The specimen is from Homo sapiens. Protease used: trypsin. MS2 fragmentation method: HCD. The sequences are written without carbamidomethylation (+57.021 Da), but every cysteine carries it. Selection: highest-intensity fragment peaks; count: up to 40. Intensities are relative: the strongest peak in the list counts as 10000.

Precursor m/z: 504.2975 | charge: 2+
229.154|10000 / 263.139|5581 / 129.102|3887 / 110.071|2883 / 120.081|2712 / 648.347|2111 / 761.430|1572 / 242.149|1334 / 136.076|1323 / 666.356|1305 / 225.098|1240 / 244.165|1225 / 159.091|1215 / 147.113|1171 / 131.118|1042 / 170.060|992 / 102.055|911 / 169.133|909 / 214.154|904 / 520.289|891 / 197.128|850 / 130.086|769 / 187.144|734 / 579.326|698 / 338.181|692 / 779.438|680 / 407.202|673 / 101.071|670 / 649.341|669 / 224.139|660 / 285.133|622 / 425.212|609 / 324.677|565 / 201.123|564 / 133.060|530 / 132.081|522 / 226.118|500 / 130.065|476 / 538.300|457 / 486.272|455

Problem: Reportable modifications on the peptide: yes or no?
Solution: Nope.

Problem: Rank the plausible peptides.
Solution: LQTVHSIPL, probability 0.98

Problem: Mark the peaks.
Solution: [(229.154, "y2"), (110.071, "imm(H)"), (648.347, "b6-H2O"), (761.430, "b7-H2O"), (242.149, "b2"), (666.356, "b6"), (225.098, "int(HS)"), (214.154, "a2"), (579.326, "b5"), (338.181, "int(TVH)"), (779.438, "b7"), (101.071, "imm(Q)"), (224.139, "b2-H2O"), (425.212, "int(TVHS)"), (324.677, "b6-H2O^2"), (201.123, "int(TV)")]

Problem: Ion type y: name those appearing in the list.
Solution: y2.